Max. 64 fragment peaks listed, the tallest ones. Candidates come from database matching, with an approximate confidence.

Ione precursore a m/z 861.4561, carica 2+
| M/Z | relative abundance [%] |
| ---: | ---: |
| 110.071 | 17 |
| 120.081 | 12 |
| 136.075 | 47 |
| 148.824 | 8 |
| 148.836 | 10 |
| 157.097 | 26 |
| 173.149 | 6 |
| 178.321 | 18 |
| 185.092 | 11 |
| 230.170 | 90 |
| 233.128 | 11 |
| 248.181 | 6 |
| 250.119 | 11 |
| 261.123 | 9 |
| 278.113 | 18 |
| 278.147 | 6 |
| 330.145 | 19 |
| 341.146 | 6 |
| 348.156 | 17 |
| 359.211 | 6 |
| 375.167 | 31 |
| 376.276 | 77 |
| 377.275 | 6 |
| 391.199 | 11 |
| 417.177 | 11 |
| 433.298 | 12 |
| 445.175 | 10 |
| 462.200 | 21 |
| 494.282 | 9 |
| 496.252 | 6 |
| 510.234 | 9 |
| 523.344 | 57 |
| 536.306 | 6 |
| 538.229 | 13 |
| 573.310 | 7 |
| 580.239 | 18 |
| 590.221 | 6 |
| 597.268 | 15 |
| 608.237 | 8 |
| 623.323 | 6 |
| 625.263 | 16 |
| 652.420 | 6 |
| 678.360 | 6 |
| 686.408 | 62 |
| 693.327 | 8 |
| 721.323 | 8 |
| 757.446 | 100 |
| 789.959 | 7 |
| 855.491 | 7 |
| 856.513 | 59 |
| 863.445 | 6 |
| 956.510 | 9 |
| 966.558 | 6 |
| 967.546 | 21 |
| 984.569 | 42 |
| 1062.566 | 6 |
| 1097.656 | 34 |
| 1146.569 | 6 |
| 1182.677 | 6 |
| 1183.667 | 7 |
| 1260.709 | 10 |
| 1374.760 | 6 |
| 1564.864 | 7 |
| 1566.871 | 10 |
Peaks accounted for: 376.276: y1, 523.344: y2, 686.408: y3, 757.446: y4, 856.513: y5, 984.569: y6, 1097.656: y7, 1260.709: y8, 1374.760: y9, 185.092: b2, 348.156: b3, 462.200: b4, 625.263: b5, 967.546: y6-NH3, 330.145: b3-H2O, 445.175: b4-NH3, 608.237: b5-NH3, 721.323: b6-NH3, 157.097: a2, 597.268: a5, 233.128: internal-PY-CO, 250.119: internal-YN-CO, 261.123: internal-PY, 278.113: internal-YN, 375.167: internal-PYN, 391.199: internal-NYL, 538.229: internal-PYNY, 120.081: immonium F, 136.075: immonium Y, 230.170: intact tag
Match: SPYNYLQVAYFK(tmt) (prob. 0.99)
Molecular formula: C81[13C]4H121N16[15N]O21
Calculated mass: 1720.9027 Da
Precursor mass error: -3.0 ppm
Share of listed intensity explained: 76%
Bonds covered: 10 of 11
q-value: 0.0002
Organism: Homo sapiens
Neutral mass: 1720.898 Da
Residues whose order the peaks leave open: S1-P2

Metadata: Sample source (organism): Homo sapiens. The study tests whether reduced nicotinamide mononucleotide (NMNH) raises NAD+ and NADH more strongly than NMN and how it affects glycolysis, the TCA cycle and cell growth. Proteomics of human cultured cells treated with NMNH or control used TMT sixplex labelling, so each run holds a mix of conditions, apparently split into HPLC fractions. Sample conditions: material: cultured cells. Digestion enzyme: trypsin. Spectra were acquired by HCD fragmentation; the instrument was Orbitrap Fusion Lumos.